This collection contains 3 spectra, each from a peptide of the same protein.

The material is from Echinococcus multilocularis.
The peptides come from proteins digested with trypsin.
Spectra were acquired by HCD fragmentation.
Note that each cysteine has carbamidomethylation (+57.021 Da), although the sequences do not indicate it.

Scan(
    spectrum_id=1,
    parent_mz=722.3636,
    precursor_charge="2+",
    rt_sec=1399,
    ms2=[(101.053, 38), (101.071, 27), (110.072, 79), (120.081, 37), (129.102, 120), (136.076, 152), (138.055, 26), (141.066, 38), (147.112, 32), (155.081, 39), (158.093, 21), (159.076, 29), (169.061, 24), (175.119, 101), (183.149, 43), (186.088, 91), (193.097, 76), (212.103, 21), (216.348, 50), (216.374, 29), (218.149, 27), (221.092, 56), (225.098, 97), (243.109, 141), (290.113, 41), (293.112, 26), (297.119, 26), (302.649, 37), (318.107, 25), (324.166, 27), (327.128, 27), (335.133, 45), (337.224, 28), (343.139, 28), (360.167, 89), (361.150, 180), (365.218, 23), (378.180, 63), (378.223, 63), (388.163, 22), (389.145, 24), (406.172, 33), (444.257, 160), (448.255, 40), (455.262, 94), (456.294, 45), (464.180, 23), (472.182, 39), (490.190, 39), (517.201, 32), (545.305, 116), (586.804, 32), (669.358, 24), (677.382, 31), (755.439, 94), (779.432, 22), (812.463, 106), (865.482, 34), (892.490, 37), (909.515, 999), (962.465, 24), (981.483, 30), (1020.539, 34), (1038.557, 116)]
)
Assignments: y1 at 175.12, y4 at 444.26, y5 at 545.31, y7 at 755.44, y7++ at 378.22, y8 at 812.46, y9 at 909.52, y9++ at 455.26, y10 at 1038.56, b2 at 186.09, b3 at 243.11, b4 at 406.17, y9-NH3 at 892.49, y10-H2O at 1020.54, b2-NH3 at 169.06, b3-H2O at 225.10, b4-H2O at 388.16, b4-NH3 at 389.15, b5-H2O at 517.20, a2 at 158.09, a4 at 378.18, int. PG at 155.08, int. GY-CO at 193.10, int. GY at 221.09, int. YE at 293.11, int. NGY at 335.13, int. PGPI at 365.22, int. NGYE at 464.18, Imm-Y at 136.08
Peptide call: ANGYEPGPITPATR
Reliability: near certain
Next best: nothing close

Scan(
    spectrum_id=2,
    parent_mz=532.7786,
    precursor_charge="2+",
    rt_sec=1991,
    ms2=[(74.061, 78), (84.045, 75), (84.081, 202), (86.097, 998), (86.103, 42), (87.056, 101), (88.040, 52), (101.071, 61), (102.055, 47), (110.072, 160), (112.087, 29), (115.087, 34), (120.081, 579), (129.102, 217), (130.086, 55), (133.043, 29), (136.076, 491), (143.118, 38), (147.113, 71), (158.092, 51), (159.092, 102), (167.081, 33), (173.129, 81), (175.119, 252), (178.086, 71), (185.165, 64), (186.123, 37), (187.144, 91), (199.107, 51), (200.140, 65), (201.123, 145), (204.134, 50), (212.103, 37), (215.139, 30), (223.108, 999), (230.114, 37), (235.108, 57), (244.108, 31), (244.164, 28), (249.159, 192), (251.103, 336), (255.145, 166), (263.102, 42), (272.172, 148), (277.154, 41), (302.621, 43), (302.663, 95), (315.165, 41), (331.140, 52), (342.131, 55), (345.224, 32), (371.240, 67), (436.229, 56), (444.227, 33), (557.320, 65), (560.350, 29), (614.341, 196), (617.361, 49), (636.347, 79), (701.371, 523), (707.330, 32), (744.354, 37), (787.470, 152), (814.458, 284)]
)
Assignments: y1 at 175.12, y2 at 272.17, y3 at 371.24, y4 at 557.32, y5 at 614.34, y6 at 701.37, y7 at 814.46, b2 at 251.10, y1-NH3 at 158.09, y2-NH3 at 255.15, a2 at 223.11, int. LS-CO at 173.13, int. LS at 201.12, int. GW at 244.11, int. YL-CO at 249.16, int. YL at 277.15, int. SGW at 331.14, int. LSGW at 444.23, Imm-L/I at 86.10, Imm-R-NH3 at 112.09, Imm-Y at 136.08, Imm-W at 159.09
Peptide call: SYLSGWVPR
Reliability: near certain
Next best: nothing close

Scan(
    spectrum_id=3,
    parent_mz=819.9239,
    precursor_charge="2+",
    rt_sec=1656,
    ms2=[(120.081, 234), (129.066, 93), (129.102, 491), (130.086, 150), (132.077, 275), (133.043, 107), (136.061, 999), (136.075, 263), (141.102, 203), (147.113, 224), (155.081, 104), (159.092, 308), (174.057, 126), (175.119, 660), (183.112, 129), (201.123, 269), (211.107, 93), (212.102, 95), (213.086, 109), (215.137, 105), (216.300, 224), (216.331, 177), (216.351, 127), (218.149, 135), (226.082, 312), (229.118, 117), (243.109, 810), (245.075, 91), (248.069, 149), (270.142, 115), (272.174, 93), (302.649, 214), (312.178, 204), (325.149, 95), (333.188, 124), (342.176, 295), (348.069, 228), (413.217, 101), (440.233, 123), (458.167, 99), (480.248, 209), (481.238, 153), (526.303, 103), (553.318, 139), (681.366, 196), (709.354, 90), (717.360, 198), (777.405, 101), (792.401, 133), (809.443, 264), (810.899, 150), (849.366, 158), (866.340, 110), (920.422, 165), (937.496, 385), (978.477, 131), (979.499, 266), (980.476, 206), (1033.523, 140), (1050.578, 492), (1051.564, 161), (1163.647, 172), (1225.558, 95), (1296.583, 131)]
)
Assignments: y1 at 175.12, y2 at 312.18, y3 at 440.23, y4 at 553.32, y5 at 681.37, y6 at 809.44, y7 at 937.50, y8 at 1050.58, y9 at 1163.65, b2 at 229.12, y6-NH3 at 792.40, b2-H2O at 211.11, b4-H2O at 458.17, a2 at 201.12, Imm-C(cam) at 133.04
Peptide call: EVSCILQQQLQHR
Reliability: near certain
Next best: nothing close

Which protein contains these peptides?
Inner nuclear membrane protein man1 (EmuJ_001188000, A0A068XUB9).

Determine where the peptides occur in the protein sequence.
ANGYEPGPITPATR (15-28), SYLSGWVPR (204-212), EVSCILQQQLQHR (502-514).

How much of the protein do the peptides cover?
The covered part amounts to 36 of 704 residues (5%).